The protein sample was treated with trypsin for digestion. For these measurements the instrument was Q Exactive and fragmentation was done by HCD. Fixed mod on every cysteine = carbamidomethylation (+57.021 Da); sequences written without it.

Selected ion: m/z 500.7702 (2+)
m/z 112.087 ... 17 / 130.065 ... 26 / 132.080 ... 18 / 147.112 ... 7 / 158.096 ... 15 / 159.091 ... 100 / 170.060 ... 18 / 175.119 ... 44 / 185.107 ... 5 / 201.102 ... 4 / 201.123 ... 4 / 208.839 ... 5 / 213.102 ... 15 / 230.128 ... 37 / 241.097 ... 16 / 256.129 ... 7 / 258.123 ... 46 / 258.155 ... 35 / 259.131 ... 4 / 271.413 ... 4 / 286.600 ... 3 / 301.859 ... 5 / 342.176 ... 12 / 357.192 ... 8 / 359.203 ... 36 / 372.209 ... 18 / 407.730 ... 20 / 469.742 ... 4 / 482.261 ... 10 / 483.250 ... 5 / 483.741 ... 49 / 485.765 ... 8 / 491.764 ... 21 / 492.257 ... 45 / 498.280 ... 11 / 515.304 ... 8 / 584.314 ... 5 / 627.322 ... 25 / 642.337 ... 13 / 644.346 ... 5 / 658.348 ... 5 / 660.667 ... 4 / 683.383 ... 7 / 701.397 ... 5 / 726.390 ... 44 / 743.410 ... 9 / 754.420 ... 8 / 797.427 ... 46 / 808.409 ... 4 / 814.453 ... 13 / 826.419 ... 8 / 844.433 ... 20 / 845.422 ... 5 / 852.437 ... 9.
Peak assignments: imm(R-NH3) at 112.087; imm(W) at 159.091; y1 at 175.119; a2 at 230.128; b2 at 258.123; y4++ at 258.155; y3-NH3 at 342.176; b3 at 357.192; y3 at 359.203; y6++ at 372.209; y7++ at 407.730; prec-H2O++ at 491.764; prec-NH3++ at 492.257; y4-NH3 at 498.280; y4 at 515.304; y5-NH3 at 627.322; b5 at 642.337; y5 at 644.346; y6-NH3 at 726.390; y6 at 743.410; y7-NH3 at 797.427; b7-H2O at 808.409; y7 at 814.453; b7 at 826.419
Putative peptide: WAVERPSR
Probability: 0.99
Formula: C44H69N15O12
Precursor error: +0.8 ppm
Observed mass: 999.526 Da
Order not fixed by the main ion series: P6-S7